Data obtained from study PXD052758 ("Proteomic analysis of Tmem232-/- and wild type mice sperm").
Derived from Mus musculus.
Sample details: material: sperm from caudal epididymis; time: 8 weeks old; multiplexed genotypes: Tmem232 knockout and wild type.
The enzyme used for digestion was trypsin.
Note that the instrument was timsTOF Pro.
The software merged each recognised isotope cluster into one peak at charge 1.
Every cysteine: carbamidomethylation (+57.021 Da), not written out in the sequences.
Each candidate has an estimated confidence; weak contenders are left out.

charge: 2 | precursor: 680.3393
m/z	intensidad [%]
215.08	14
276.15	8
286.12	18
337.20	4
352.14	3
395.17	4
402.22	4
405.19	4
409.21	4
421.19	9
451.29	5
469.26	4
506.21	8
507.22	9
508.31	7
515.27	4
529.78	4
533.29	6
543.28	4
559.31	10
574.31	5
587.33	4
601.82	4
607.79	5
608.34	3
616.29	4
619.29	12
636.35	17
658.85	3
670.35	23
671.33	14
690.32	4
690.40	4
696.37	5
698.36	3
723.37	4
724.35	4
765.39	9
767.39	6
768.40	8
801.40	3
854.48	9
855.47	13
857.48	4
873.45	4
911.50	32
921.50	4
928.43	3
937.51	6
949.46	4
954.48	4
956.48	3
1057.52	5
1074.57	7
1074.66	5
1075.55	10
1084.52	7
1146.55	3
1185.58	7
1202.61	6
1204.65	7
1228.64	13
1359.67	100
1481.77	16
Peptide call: [Delta:H(2)C(2)]-MGAYGLAHKEEK
Probability: 90%
Error: -0.9 ppm | Bond coverage: 10 of 11 | Taxon: Mus musculus
Fragment matches:
  215.08 b2
  276.15 y2
  286.12 b3
  405.19 y3
  506.21 b5
  533.29 y4
  601.82 y11^2
  619.29 b6
  670.35 y5
  671.33 precursor-H2O^2
  690.32 b7
  723.37 y6-H2O
  854.48 y7
  911.50 y8
  1057.52 y9-NH3
  1074.57 y9
  1084.52 b10
  1185.58 y11-NH3
  1202.61 y11
  1359.67 precursor